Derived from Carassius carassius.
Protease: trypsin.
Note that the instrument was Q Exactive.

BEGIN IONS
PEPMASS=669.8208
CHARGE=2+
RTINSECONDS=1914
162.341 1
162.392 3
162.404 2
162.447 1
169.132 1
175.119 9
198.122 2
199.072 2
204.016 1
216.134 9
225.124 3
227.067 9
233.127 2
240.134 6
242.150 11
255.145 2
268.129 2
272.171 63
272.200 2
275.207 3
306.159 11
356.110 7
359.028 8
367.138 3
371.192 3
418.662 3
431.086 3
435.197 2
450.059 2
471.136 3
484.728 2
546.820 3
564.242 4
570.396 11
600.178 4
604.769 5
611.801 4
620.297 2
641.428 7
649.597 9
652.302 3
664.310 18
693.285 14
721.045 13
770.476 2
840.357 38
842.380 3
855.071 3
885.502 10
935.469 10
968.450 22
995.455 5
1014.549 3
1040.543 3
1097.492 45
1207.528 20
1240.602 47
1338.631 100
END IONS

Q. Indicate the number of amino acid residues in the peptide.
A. 10 residues long.

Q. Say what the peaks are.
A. 175.119 [y1], 306.159 [y2], 435.197 [y3], 564.242 [y4], 693.285 [y5], 840.357 [y6], 968.450 [y7], 484.728 [y7^2], 1097.492 [y8], 242.150 [b2], 371.192 [b3], 1207.528 [y9-18], 604.769 [y9-17^2], 225.124 [b2-17], 1338.631 [parent]

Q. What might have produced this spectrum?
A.
- LQEKFEEEMR: confident, 99%

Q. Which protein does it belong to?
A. Internexin neuronal intermediate filament protein, alpha b (inab, A0A6P6JKB2, Carassius auratus), residues 172 to 181; it is shared, with other genes numbering 2.

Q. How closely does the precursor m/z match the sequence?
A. -1.1 ppm, based on a calculated m/z of 669.8216.